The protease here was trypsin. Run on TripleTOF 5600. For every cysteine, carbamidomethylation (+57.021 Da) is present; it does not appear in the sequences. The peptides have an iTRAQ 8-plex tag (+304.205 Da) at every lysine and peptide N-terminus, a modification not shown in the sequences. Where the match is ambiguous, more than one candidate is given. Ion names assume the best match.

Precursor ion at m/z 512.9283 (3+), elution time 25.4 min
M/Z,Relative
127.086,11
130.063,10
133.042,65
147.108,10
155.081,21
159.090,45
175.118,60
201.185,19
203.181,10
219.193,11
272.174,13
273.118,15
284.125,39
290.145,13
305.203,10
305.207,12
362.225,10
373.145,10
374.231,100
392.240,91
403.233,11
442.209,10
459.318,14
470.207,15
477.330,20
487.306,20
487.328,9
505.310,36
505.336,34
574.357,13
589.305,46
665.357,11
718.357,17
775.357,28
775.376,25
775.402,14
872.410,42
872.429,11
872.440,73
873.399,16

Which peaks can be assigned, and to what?
392.240 (b1), 133.042 (C(cam) immonium), 175.118 (y1), 589.305 (y4), 159.090 (W immonium), 284.125 (internal PGE), 505.336 (b2), 775.376 (y6), 477.330 (a2), 718.357 (y5), 273.118 (y2-NH3), 470.207 (internal PGEW), 290.145 (y2), 665.357 (b3), 403.233 (y3), 872.429 (y7)

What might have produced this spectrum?
SLCPGEWIDR 0.99

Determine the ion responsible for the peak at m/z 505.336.
The identity of the m/z 505.336 peak is b2: the first 2 residues (SL), charge 1+.

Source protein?
Cytochrome c oxidase subunit 6b-1 (Ahy_B07g086174, A0A444Y9E9), residues 142 to 151.

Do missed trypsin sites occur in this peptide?
None were missed.

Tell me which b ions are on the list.
b1, b2 and b3.